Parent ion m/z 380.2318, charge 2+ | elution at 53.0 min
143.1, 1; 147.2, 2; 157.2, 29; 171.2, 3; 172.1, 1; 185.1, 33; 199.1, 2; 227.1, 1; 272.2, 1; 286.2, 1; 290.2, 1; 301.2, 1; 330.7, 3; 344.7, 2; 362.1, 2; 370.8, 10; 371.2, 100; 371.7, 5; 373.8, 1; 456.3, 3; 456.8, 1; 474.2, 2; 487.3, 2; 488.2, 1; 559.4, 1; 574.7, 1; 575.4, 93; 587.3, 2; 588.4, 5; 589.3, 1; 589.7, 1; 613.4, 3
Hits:
1. ALTDIVK (prob. 95%)
Mods: none | Molecular formula: C34H62N8O11 | Intensity explained: 83% | Protein match: V-type proton ATPase subunit C (AB1Y20_008614, A0AB34ITP9) | Position in protein: 159-165 | Neutral mass: 758.449 Da | Order taken from the database: A1-L2, D4-V6
Ions assigned:
  157.2 a2+
  185.1 b2+
  371.2 precursor-H2O++
  456.3 y4-H2O+
  474.2 y4+
  575.4 y5+
  613.4 b6+

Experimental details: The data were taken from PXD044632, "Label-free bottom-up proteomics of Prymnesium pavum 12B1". The sample comes from Prymnesium parvum. Sample details: strain: 12B1; material: lyophilized cell pellet; extract: tryptic peptides (urea/SDS lysate). Digestion enzyme: trypsin. Tandem mass spectra were obtained on Orbitrap Fusion by means of CID fragmentation. Expect fragment mass errors of up to 0.5 m/z.